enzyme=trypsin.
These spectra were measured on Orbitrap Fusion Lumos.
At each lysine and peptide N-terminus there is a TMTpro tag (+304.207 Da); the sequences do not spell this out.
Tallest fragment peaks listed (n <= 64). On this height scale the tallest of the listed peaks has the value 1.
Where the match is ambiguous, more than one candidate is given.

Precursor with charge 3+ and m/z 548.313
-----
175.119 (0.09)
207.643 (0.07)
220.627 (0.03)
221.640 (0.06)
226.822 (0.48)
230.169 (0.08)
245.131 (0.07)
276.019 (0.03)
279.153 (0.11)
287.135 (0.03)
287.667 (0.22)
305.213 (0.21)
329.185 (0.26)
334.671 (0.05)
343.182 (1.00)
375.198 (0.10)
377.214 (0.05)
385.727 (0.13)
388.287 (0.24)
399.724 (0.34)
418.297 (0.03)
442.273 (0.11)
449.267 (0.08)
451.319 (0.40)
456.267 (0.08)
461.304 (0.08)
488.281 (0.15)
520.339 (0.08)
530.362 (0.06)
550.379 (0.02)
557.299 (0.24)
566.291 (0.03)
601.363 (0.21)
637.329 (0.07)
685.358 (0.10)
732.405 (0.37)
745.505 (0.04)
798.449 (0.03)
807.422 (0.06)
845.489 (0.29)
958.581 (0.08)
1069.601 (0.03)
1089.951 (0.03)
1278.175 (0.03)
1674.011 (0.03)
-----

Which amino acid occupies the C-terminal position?
Arginine (R).

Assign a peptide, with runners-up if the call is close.
1) HDQLLMLIAER - near certain, 99%

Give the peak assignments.
343.182: b3^2+ | 732.405: y6 | 399.724: b4^2+ | 845.489: y7 | 557.299: b2 | 601.363: y5 | 305.213: whole tag | 488.281: y4 | 279.153: b2^2+ | 442.273: b1 | 375.198: y3 | 685.358: b3 | 175.119: y1 | 958.581: y8 | 456.267: b5^2+ | 245.131: internal LM | 221.640: b1^2+ | 334.671: b3-NH3^2+ | 798.449: b4 | 1069.601: y9-NH3 | 287.135: y2-NH3

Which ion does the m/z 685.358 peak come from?
m/z 685.358 is assigned as b3, that is, the first 3 residues (HDQ), charge 1+.

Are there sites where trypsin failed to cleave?
Missed sites: 0.